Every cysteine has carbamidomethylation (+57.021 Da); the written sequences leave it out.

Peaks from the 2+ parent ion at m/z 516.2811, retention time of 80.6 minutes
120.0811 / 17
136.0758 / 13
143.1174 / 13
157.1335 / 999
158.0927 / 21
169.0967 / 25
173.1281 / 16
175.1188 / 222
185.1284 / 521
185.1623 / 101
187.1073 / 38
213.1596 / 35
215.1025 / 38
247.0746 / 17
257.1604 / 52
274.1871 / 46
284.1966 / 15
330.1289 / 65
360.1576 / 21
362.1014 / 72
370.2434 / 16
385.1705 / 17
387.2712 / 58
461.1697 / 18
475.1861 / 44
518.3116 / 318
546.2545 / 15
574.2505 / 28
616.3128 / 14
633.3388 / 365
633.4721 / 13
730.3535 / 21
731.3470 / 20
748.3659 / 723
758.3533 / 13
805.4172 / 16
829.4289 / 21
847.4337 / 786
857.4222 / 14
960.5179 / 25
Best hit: ALVDDMLVR
Confidence: secure
Not ruled out: none
Precursor error: -0.5 ppm | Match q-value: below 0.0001 | From protein: GTP cyclohydrolase FolE2 2 (folE2-2, Q1LK35) | Position in protein: 87-95 | Protein's organism: Cupriavidus metallidurans | Measured neutral mass: 1030.548 Da | Order not shown by the fragments: none
Identified fragments: a(2) at 157.1335, y(7) at 847.4337, y(6) at 748.3659, b(2) at 185.1284, y(5) at 633.3388, y(4) at 518.3116, y(1) at 175.1188, DDM internal at 362.1014, VDD internal at 330.1289, y(3) at 387.2712, y(2)-NH3 at 257.1604, y(2) at 274.1871, DDML internal at 475.1861, VD internal at 215.1025, VD-CO internal at 187.1073, LV internal at 213.1596, y(8) at 960.5179, y(7)-H2O at 829.4289, y(6)-H2O at 730.3535, DML internal at 360.1576, y(1)-NH3 at 158.0927, VDDM internal at 461.1697, DM internal at 247.0746, y(3)-NH3 at 370.2434, b(3) at 284.1966, y(5)-NH3 at 616.3128

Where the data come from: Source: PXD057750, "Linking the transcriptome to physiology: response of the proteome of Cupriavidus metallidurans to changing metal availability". The sample originates from Cupriavidus metallidurans CH34. Ultrasonication, ultracentrifugation into soluble and membrane fractions, SP3 digestion with trypsin/Lys-C, C18 cleanup; 180 min nanoLC gradient, Orbitrap Exploris 480 with FAIMS, label-free. Experimental condition: medium: Tris-buffered mineral salt medium with sodium gluconate. Digestion protease: trypsin. Run on Orbitrap Exploris 480, fragmented with HCD.